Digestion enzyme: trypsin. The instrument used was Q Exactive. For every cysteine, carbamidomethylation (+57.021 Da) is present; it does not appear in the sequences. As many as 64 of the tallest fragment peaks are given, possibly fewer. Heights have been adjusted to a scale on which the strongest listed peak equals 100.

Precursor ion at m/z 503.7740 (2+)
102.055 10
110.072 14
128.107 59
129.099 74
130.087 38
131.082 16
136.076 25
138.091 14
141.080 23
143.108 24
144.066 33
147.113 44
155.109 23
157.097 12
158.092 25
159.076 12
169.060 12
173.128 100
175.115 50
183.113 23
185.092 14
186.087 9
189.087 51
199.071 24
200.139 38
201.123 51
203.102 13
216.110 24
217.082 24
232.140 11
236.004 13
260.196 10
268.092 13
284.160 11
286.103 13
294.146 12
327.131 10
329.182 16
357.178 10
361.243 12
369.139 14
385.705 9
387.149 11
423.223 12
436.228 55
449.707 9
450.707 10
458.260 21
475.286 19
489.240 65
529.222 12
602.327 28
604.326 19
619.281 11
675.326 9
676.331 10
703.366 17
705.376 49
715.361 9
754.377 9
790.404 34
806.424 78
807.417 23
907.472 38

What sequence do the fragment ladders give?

At charge 2+, a precursor m/z of 503.7740 gives a neutral mass of 1005.533 Da.

From the C-terminus, the y series, with water plus one proton (19.018) as its origin:
y1 147.113: +128.095 = K
y2 260.196: +113.083 = L/I
y3 361.243: +101.047 = T
y4 475.286: +114.043 = N
y5 604.326: +129.040 = E
y6 705.376: +101.050 = T
y7 806.424: +101.048 = T
y8 907.472: +101.048 = T
Step from the last y ion to MH+: 99.07 = V

The spectrum is assigned to VTTTENTIK, calculated mass 1005.534 Da. Note that the steps do not separate L from I.

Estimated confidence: 99%
Peak identities: 173.13 a2, 806.42 y7, 201.12 b2, 705.38 y6, 147.11 y1, 130.09 y1-NH3, 907.47 y8, 183.11 b2-H2O, 458.26 y4-NH3, 604.33 y5, 475.29 y4, 329.18 int. NTI, 361.24 y3, 284.16 b3-H2O, 260.20 y2, 102.06 immonium E